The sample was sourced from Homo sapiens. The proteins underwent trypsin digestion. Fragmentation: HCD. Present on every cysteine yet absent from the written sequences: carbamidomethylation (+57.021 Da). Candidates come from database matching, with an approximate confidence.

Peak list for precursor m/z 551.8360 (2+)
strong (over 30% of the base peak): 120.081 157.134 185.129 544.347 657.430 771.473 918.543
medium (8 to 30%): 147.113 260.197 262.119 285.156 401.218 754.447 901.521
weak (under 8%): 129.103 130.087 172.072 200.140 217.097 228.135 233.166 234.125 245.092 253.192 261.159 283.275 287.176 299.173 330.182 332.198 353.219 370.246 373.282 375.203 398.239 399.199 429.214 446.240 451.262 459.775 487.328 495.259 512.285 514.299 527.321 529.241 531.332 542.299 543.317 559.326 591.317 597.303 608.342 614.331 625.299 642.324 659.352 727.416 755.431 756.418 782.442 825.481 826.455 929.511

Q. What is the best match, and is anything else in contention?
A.
* ALFNLGNLLK	99%

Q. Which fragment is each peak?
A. 120.08: Imm-F, 129.10: y1-H2O, 130.09: y1-NH3, 147.11: y1, 157.13: a2, 172.07: int. GN, 185.13: b2, 200.14: int. NL-CO, 228.14: int. NL, 233.17: int. LF-CO, 234.13: int. FN-CO, 260.20: y2, 261.16: int. LF, 262.12: int. FN, 285.16: int. NLG, 332.20: b3, 373.28: y3, 375.20: int. LFN, 398.24: int. LGNL, 399.20: int. NLGN, 429.21: b4-NH3, 446.24: b4, 451.26: y8-NH3 2+, 459.78: y8 2+, 487.33: y4, 527.32: y5-NH3, 531.33: a5, 542.30: b5-NH3, 544.35: y5, 559.33: b5, 657.43: y6, 754.45: y7-NH3, 771.47: y7, 826.46: b8-NH3, 901.52: y8-NH3, 918.54: y8

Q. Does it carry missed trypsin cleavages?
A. Missed cleavages: none.

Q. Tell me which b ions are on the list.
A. b2, b3, b4 and b5.